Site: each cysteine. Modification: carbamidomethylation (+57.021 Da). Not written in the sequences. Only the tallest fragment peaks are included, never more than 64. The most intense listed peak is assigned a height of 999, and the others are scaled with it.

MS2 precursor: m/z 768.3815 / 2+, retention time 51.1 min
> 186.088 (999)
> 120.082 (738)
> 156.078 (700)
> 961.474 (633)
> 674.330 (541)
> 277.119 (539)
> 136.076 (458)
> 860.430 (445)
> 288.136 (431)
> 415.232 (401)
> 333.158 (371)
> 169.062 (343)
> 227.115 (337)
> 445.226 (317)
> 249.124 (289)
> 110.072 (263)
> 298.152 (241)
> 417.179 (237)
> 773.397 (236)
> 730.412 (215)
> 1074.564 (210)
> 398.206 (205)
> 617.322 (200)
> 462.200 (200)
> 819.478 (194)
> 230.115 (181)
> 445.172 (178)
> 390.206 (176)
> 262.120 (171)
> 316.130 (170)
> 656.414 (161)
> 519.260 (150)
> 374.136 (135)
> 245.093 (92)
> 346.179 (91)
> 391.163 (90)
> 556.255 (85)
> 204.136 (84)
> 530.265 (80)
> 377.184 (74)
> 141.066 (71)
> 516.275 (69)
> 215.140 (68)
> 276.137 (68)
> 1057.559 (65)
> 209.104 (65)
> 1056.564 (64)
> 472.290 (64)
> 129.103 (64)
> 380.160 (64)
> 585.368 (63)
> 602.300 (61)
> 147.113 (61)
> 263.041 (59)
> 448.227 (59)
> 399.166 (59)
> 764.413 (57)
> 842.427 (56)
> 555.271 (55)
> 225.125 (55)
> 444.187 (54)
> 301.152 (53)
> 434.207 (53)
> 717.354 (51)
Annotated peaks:
| m/z | ion |
|---|---|
| 110.072 | imm. H |
| 120.082 | imm. F |
| 156.078 | y1 |
| 169.062 | b2-17 |
| 186.088 | b2 |
| 209.104 | y2-18 |
| 215.140 | internal LT |
| 227.115 | y2 |
| 230.115 | internal TQ |
| 249.124 | internal FE-28 |
| 262.120 | internal NF |
| 276.137 | internal QF |
| 277.119 | internal FE |
| 298.152 | y3 |
| 316.130 | b3-17 |
| 333.158 | b3 |
| 377.184 | internal TQF |
| 390.206 | internal FEL |
| 391.163 | internal NFE |
| 434.207 | a4 |
| 444.187 | b4-18 |
| 445.172 | b4-17 |
| 445.226 | y4 |
| 462.200 | b4 |
| 556.255 | y5-17 |
| 674.330 | y6 |
| 773.397 | y7 |
| 842.427 | y8-18 |
| 860.430 | y8 |
| 961.474 | y9 |
| 1074.564 | y10 |
Rank 1: ANFELTSVTQFAAH (near certain, 99%)
Monoisotopic mass: 1534.7416 Da
Mass error: +4.5 ppm
Explained intensity: 68%
Protein: DCC-interacting protein 13-beta (APPL2, Q8NEU8)
Organism: Homo sapiens
Neutral mass: 1534.748 Da

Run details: The sample was obtained from Homo sapiens. The method of fragmentation was HCD.